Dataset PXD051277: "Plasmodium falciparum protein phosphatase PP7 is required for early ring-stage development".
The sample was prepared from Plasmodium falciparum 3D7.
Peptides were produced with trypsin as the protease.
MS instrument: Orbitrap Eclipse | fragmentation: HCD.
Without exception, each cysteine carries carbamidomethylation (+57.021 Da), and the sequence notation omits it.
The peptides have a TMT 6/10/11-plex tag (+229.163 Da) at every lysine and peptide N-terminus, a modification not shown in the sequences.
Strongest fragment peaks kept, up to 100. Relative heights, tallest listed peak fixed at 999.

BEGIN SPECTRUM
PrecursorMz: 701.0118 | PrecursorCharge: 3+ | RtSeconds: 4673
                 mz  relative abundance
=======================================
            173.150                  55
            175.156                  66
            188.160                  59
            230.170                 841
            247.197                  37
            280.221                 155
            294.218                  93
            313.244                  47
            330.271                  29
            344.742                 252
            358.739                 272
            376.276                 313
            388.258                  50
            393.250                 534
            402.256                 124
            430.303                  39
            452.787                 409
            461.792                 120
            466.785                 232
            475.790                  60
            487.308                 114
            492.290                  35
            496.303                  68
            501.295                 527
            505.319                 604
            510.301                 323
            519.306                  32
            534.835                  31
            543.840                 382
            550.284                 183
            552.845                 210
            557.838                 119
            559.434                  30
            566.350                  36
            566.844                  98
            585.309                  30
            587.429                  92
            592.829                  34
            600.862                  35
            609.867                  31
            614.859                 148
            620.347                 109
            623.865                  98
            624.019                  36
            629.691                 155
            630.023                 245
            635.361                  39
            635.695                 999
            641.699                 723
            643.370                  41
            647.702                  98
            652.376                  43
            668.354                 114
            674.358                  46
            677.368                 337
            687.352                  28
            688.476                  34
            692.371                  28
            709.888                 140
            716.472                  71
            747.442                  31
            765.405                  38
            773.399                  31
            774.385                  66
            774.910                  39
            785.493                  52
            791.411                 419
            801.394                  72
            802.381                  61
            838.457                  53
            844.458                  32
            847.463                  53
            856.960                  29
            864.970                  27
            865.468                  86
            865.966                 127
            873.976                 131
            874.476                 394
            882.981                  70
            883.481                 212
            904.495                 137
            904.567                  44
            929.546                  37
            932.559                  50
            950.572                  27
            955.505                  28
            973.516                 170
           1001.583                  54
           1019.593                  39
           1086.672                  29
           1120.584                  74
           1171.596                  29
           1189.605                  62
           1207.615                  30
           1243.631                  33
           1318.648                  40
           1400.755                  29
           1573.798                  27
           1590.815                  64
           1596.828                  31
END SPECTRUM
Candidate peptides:
1. KES[Phospho]FS[Phospho]INGDEK (99%)
Modifications: phosphorylation on S3 and phosphorylation on S5; Formula: C77[13C]12H146N17[15N]3O33P2; Explained intensity: 38%; Bond coverage: 8 of 10; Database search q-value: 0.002; Protein's organism: Plasmodium falciparum
Fragment assignments:
y1: 376.276
y2: 505.319
y3: 620.347
y4: 677.368
y5: 791.411
y6: 904.495
b1: 587.429
b1^2: 294.218
b2: 716.472
b2^2: 358.739
y2-H2O: 487.308
y5-H2O: 773.399
y5-NH3: 774.385
y7-H3PO4: 973.516
y8-H3PO4: 1120.584
b3-H3PO4: 785.493
b3-H2O: 865.468
b3-H3PO4^2: 393.250
b4-H3PO4: 932.559
b4-H3PO4^2: 466.785
b5-H3PO4^2: 550.284
a1: 559.434
a2: 688.476
precursor-H3PO4^3: 668.354
tag ion: 230.170